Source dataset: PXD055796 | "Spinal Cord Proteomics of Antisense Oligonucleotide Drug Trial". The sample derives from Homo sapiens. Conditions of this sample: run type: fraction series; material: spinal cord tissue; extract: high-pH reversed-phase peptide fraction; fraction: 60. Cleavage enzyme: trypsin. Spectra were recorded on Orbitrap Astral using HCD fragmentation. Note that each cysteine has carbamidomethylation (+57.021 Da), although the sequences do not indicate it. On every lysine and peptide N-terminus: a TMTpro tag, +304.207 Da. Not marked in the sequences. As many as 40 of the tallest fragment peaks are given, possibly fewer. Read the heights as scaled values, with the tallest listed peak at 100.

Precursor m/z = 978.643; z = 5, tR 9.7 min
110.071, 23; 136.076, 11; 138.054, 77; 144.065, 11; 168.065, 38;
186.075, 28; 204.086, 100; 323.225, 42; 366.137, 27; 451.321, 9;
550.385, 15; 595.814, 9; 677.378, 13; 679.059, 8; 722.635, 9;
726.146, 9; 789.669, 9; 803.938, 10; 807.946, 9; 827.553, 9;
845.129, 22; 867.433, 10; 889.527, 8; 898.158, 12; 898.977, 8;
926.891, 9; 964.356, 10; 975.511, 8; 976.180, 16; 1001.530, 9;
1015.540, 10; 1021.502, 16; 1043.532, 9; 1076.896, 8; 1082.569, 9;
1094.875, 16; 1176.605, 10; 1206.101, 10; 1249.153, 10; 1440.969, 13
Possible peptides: no peptide assigned